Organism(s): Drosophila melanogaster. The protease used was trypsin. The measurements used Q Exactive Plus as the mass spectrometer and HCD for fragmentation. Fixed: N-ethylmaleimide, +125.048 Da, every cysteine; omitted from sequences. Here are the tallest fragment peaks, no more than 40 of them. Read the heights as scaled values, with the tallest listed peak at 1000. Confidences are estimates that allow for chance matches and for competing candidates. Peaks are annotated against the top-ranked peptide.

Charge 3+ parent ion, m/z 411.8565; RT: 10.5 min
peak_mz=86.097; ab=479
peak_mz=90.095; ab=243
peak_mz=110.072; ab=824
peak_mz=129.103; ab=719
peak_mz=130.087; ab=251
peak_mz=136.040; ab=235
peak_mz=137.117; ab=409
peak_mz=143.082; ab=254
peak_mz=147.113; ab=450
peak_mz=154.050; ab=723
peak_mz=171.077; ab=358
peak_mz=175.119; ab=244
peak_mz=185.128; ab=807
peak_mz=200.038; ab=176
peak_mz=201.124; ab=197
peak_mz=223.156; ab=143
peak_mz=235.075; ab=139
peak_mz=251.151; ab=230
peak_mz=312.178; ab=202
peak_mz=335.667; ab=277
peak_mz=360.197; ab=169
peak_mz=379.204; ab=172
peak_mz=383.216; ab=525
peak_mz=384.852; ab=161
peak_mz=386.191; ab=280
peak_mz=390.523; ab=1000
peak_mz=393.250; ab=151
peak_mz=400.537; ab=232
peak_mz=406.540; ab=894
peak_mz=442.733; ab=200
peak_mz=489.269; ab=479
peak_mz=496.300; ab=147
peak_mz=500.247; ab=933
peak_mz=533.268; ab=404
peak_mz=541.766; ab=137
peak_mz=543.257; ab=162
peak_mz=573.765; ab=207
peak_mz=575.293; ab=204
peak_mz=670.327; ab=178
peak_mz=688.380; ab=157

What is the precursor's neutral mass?
Neutral mass = 3 × (m/z − 1.00728) = 1232.548 Da.

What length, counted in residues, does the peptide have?
11 residues long.

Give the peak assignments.
147.113: y1 +K
533.268: y5
670.327: y6 +H
335.667: y6^2+
386.191: y7^2+ +T
442.733: y8^2+ +L
500.247: y9^2+ +D
573.765: y10^2+ +M(ox)
235.075: b2 +SM(ox)
129.103: y1-H2O
130.087: y1-NH3
541.766: y10-CH4SO^2+
171.077: b2-CH4SO
390.523: precursor-CH4SO^3+
86.097: imm. L/I
110.072: imm. H

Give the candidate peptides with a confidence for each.
SM(ox)DLTHGNSQK
Conf.: confident, 99%

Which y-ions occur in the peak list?
y1, y5, y6, y7, y8, y9 and y10.

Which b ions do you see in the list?
b2.

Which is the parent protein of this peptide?
Uncharacterized protein, isoform C (Dmel\CG11883, A8DY95), residues 726 to 736.

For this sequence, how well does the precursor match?
A theoretical m/z of 411.8558 puts the error at +1.7 ppm.